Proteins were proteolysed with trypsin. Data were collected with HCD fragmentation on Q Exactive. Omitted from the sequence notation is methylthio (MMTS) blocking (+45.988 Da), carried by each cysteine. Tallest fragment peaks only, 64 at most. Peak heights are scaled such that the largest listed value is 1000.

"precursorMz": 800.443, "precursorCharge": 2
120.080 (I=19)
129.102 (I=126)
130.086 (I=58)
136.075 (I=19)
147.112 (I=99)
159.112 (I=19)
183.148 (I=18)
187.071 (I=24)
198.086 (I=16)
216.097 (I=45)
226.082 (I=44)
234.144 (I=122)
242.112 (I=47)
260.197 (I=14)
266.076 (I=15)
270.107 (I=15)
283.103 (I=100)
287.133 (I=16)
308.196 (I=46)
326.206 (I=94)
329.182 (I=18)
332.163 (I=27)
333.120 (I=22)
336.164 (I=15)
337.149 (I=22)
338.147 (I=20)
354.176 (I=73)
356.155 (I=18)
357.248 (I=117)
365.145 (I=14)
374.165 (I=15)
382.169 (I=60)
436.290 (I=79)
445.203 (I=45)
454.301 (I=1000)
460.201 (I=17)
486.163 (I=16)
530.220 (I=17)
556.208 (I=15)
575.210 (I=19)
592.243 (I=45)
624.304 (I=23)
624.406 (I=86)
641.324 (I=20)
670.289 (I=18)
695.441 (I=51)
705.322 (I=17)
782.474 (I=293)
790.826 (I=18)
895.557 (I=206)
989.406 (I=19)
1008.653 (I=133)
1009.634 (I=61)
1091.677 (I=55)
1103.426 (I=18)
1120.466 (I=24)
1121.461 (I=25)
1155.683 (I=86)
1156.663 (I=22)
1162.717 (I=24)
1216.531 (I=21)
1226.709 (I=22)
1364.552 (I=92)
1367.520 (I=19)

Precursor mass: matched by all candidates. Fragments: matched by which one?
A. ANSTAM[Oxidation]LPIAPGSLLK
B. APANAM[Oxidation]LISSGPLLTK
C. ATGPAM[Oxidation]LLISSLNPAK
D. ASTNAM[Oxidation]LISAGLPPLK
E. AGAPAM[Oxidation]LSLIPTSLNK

Final answer: D, ASTNAM[Oxidation]LISAGLPPLK. The matched b and y ions number 10 for A, 2 for B, 1 for C, 15 for D and 1 for E.

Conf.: 99%
Marked peaks: 129.102 (y1-H2O), 130.086 (y1-NH3), 147.112 (y1), 198.086 (internal TN-H2O), 216.097 (internal TN), 242.112 (b3-H2O), 260.197 (y2), 287.133 (internal TNA), 308.196 (internal LPP), 329.182 (internal ISAG), 332.163 (internal AM[Oxidation]L), 333.120 (internal NAM[Oxidation]), 356.155 (b4-H2O), 357.248 (y3), 374.165 (b4), 436.290 (y4-H2O), 445.203 (b5), 454.301 (y4), 575.210 (b6-NH3), 592.243 (b6), 624.406 (y6), 641.324 (b7-CH4SO), 695.441 (y7), 705.322 (b7), 782.474 (y8), 895.557 (y9), 1008.653 (y10), 1091.677 (y11-CH4SO), 1155.683 (y11), 1162.717 (y12-CH4SO), 1226.709 (y12)